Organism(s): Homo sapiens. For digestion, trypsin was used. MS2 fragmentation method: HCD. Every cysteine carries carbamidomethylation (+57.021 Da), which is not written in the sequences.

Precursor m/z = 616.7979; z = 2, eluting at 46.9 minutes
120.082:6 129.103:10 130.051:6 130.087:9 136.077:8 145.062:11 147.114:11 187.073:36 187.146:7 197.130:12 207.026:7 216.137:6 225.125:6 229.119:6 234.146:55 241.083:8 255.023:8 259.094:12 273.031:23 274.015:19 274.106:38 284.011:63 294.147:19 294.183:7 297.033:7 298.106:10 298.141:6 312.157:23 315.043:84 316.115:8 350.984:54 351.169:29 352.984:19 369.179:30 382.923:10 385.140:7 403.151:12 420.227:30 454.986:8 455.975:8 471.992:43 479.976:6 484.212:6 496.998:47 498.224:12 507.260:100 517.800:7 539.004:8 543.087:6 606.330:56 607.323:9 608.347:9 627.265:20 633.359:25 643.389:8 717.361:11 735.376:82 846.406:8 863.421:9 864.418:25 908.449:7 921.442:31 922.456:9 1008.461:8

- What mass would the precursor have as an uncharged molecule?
  The value is 1231.581 Da, the product of (m/z − 1.00728) and 2.

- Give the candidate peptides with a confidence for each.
  - [Gln->pyro-Glu]-QLSGEEVSWSK (almost certain, 99%)

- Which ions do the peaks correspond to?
  129.10: y1-H2O, 130.09: y1-NH3, 145.06: int(SG), 147.11: y1, 187.07: int(GE), 197.13: a2, 216.14: y2-H2O, 225.13: b2, 229.12: int(EV), 234.15: y2, 241.08: int(EE-H2O), 259.09: int(EE), 274.11: int(SGE), 294.15: b3-H2O, 298.11: int(GEE-H2O), 312.16: b3, 316.12: int(GEE), 351.17: b4-H2O, 369.18: b4, 403.15: int(SGEE), 420.23: y3, 498.22: b5, 507.26: y4, 606.33: y5, 627.27: b6, 717.36: y6-H2O, 735.38: y6, 846.41: y7-H2O, 864.42: y7, 921.44: y8

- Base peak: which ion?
  m/z 507.260 = y4; the last 4 residues (SWSK), charge 1+.

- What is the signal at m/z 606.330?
  m/z 606.330 is y5: the last 5 residues (VSWSK), charge 1+.

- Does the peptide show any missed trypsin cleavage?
  It has none.

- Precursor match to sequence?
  +7.4 ppm, based on a calculated m/z of 616.7933.